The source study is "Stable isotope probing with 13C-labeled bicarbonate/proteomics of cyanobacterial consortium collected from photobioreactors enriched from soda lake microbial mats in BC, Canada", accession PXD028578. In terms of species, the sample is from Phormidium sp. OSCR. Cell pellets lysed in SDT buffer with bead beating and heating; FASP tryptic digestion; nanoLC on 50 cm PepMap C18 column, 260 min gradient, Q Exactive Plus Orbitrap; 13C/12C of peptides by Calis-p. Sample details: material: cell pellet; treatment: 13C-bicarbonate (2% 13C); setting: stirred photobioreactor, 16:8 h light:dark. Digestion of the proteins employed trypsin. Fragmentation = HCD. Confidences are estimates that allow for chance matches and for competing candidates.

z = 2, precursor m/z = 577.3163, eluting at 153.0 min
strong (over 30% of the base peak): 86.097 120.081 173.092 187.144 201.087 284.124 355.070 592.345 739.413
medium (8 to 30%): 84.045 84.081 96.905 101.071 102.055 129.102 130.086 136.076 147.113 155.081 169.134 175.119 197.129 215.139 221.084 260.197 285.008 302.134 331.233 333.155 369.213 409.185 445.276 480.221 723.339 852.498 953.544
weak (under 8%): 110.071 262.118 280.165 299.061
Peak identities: {"y1": 147.11, "y2": 260.20, "y3": 331.23, "y4": 445.28, "y5": 592.35, "y6": 739.41, "y7": 852.50, "y8": 953.54, "b2": 201.09, "b3": 302.13, "y1-H2O": 129.10, "y1-NH3": 130.09, "b3-H2O": 284.12, "a2": 173.09, "int TL-CO": 187.14, "int TL-H2O": 197.13, "int TL": 215.14, "int FN": 262.12, "int FNA": 333.16, "int FFN": 409.19, "int FFNA": 480.22, "Imm-E-H2O": 84.05, "Imm-K-NH3": 84.08, "Imm-L/I": 86.10, "Imm-E": 102.06, "Imm-F": 120.08}
Proposed peptide: AETLFFNALK [very strong]
PTMs: none; Theoretical neutral mass: 1152.6179 Da; Precursor error: +0.1 ppm; Residues whose order the peaks leave open: A1-E2